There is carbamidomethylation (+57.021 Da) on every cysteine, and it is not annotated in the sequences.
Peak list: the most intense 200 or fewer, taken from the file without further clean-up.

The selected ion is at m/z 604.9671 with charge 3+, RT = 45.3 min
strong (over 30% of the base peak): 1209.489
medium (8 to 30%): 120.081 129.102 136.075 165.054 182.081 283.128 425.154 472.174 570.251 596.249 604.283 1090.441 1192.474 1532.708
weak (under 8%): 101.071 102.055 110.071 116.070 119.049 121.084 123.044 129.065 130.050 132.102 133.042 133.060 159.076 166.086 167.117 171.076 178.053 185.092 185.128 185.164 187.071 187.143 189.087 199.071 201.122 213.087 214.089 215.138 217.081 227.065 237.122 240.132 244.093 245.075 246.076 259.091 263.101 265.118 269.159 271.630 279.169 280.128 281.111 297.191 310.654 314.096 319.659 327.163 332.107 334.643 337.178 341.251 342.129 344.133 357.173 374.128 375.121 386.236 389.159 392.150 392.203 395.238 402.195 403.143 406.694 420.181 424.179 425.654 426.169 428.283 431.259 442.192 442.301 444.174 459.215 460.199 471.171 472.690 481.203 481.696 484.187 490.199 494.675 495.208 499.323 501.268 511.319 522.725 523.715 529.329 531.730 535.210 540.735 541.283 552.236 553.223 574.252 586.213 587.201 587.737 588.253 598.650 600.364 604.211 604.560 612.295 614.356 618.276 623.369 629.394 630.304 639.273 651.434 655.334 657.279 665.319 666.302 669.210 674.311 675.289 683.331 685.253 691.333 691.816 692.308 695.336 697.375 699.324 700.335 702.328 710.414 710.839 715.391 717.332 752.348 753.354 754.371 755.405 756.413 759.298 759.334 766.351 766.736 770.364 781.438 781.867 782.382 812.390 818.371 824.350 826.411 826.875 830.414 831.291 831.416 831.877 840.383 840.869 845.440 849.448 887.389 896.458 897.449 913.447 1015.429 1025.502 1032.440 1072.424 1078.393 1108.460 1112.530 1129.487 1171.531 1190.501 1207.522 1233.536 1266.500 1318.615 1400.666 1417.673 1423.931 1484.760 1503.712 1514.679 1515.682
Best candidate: ESKDQLSEDASKVITY, 0.99
PTMs: none | Calculated mass: 1811.8789 Da | Matched intensity: 23% | Order not fixed by the main ion series: E1-S2, K3-D4
Fragment ions: 101.071 is Imm-Q | 102.055 is a1 | 136.075 is Imm-Y | 182.081 is y1 | 189.087 is a2 | 199.071 is b2-H2O | 217.081 is b2 | 265.118 is y2-H2O | 283.128 is y2 | 314.096 is SED-H2O internal | 327.163 is b3-H2O | 332.107 is SED internal | 341.251 is KVI internal | 357.173 is DQL internal | 386.236 is ASKV internal | 402.195 is DASK internal | 403.143 is SEDA internal | 428.283 is SKVI internal | 442.192 is b4-H2O | 442.301 is KVIT internal | 459.215 is b8 2+ | 460.199 is b4 | 552.236 is b10 2+ | 570.251 is b5-H2O | 588.253 is b5 | 623.369 is y5 | 683.331 is b6-H2O | 700.335 is b13-H2O 2+ | 710.414 is y6 | 770.364 is b7-H2O | 781.438 is y7 | 896.458 is y8 | 1015.429 is b9-NH3 | 1025.502 is y9 | 1032.440 is b9 | 1112.530 is y10 | 1190.501 is b11 | 1318.615 is b12 | 1400.666 is b13-NH3 | 1417.673 is b13

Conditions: Organisms in this study: Homo sapiens and Mus musculus. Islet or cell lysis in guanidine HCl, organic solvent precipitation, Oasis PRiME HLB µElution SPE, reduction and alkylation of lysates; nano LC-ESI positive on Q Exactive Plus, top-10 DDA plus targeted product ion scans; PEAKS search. Note that the peptides were measured with no protease digestion.